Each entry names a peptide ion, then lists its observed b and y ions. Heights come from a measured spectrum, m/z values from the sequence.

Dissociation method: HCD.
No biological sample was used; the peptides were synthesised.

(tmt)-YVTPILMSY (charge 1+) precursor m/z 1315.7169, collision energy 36
269.11[40] "y2"
393.23[1000] "b1"
492.30[790] "b2"
593.35[760] "b3"
690.40[50] "b4"
723.37[10] "y6"
803.49[340] "b5"
916.57[180] "b6"
1047.61[30] "b7"
1134.64[10] "b8"

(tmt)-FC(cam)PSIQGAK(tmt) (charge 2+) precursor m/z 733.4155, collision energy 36
376.28[500] "y1"
377.24[730] "b1"
447.31[170] "y2"
465.28[10] "y7++"
504.33[720] "y3"
537.27[1000] "b2"
545.30[70] "y8++"
632.39[560] "y4"
634.32[50] "b3"
721.35[300] "b4"
745.48[190] "y5"
832.51[130] "y6"
834.44[280] "b5"
929.56[990] "y7"
962.50[270] "b6"
1019.52[110] "b7"
1089.59[440] "y8"

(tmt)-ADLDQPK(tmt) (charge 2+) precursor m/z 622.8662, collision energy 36
301.21[80] "b1"
376.28[300] "y1"
416.23[410] "b2"
473.33[650] "y2"
529.32[60] "b3"
601.39[440] "y3"
644.35[1000] "b4"
716.41[160] "y4"
772.40[390] "b5"
829.50[200] "y5"
944.53[120] "y6"

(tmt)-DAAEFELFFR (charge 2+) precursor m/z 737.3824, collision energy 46
175.12[760] "y1"
322.19[120] "y2"
345.20[650] "b1"
416.23[380] "b2"
469.26[80] "y3"
487.27[470] "b3"
582.34[150] "y4"
616.31[1000] "b4"
711.38[20] "y5"
763.38[340] "b5"
858.45[50] "y6"
892.42[330] "b6"
987.49[10] "y7"
1005.51[20] "b7"
1129.57[40] "y9"

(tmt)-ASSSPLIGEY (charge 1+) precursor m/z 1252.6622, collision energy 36
182.08[20] "y1"
301.21[310] "b1"
311.12[10] "y2"
368.15[20] "y3"
388.24[350] "b2"
475.27[570] "b3"
481.23[20] "y4"
562.30[1000] "b4"
659.36[90] "b5"
691.37[40] "y6"
772.44[770] "b6"
885.52[170] "b7"
942.55[70] "b8"
1071.59[40] "b9"

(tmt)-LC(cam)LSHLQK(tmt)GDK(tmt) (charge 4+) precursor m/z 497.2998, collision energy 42
343.25[410] "b1"
376.28[780] "y1"
420.73[180] "b5++"
428.60[30] "y7+++"
453.29[350] "y4++"
477.28[40] "b6++"
491.30[90] "y2"
503.28[1000] "b2"
517.32[650] "y5++"
548.32[350] "y3"
573.87[820] "y6++"
616.37[530] "b3"
642.40[150] "y7++"
685.91[130] "y8++"
703.40[980] "b4"
748.44[90] "b9++"
840.46[140] "b5"

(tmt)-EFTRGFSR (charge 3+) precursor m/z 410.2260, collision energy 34
175.12[360] "y1"
205.11[30] "y3++"
262.15[220] "y2"
311.67[60] "y5++"
359.21[600] "b1"
362.20[70] "y6++"
382.22[230] "b4++"
409.22[180] "y3"
435.73[520] "y7++"
466.24[1000] "y4"
484.26[160] "b6++"
506.28[570] "b2"
527.78[420] "b7++"
607.33[230] "b3"

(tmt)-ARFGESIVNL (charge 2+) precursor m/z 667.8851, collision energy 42
132.10[70] "y1"
246.14[180] "y2"
301.21[50] "b1"
345.21[10] "y3"
395.72[380] "b5++"
439.24[1000] "b6++"
457.31[70] "b2"
458.30[10] "y4"
495.78[420] "b7++"
545.32[190] "b8++"
602.34[120] "b9++"
661.40[10] "b4"
790.44[120] "b5"
877.47[230] "b6"
878.46[70] "y8"
990.56[130] "b7"
1089.63[30] "b8"
1203.67[20] "b9"

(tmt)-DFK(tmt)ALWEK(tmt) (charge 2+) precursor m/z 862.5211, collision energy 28
345.20[120] "b1"
376.28[310] "y1"
492.27[40] "b2"
505.32[130] "y2"
517.33[20] "b5++"
610.37[20] "b6++"
616.89[30] "y6++"
674.89[40] "b7++"
690.43[1000] "y7++"
804.48[80] "y4"
849.52[110] "b3"
875.52[120] "y5"
920.56[70] "b4"
1033.64[80] "b5"
1219.72[50] "b6"
1348.77[60] "b7"
1379.85[30] "y7"

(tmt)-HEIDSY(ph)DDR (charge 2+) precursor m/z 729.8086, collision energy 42
175.12[1000] "y1"
290.15[990] "y2"
367.23[330] "b1"
496.27[430] "b2"
609.36[140] "b3"
724.38[310] "b4"
735.23[410] "y5"
850.26[70] "y6"
963.35[40] "y7"
1092.39[60] "y8"
1284.50[50] "b8"

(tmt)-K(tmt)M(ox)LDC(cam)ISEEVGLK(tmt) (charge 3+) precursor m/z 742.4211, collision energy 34
294.22[40] "b1++"
367.74[30] "b2++"
376.28[600] "y1"
424.28[40] "b3++"
481.79[350] "b4++"
489.36[250] "y2"
546.38[1000] "y3"
561.81[280] "b5++"
587.43[50] "b1"
618.35[140] "b6++"
645.45[410] "y4"
661.86[90] "b7++"
726.39[230] "b8++"
774.49[240] "y5"
790.91[390] "b9++"
840.44[100] "b10++"
868.95[60] "b11++"
903.53[110] "y6"
925.49[40] "b12++"
990.57[350] "y7"
1263.68[130] "y9"

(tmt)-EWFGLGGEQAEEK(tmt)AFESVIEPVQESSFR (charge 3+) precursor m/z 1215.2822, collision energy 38
175.12[310] "y1"
322.19[85] "y2"
359.21[944] "b1"
409.22[85] "y3"
496.25[352] "y4"
545.29[591] "b2"
625.29[99] "y5"
692.36[366] "b3"
749.38[479] "b4"
753.35[155] "y6"
852.42[42] "y7"
862.47[253] "b5"
919.49[169] "b6"
949.47[1000] "y8"
960.50[239] "b13++"
976.51[70] "b7"
996.02[113] "b14++"
1041.56[113] "y16++"
1069.55[99] "b15++"
1078.52[253] "y9"
1105.55[141] "b8"
1106.08[85] "y17++"
1177.59[197] "b17++"
1191.60[141] "y10"
1206.12[56] "y19++"
1227.12[99] "b18++"
1233.61[70] "b9"
1283.67[70] "b19++"
1290.67[85] "y11"
1348.19[85] "b20++"
1377.70[183] "y12"
1391.69[85] "y23++"
1446.25[42] "b22++"
1476.74[85] "y25++"
1506.74[56] "y13"
1653.81[56] "y14"

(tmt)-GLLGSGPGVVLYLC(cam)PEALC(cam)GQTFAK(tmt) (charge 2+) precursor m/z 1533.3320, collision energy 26
376.28[960] "y1"
400.28[180] "b2"
447.31[250] "y2"
513.36[660] "b3"
570.38[170] "b4"
594.38[450] "y3"
657.41[510] "b5"
695.43[260] "y4"
714.43[510] "b6"
880.51[300] "y6"
967.58[1000] "b9"
1040.54[370] "y7"
1066.65[730] "b10"
1153.62[210] "y8"
1179.73[700] "b11"
1342.79[460] "b12"
1450.76[610] "y11"
1455.88[270] "b13"
1610.79[300] "y12"
1615.91[350] "b14"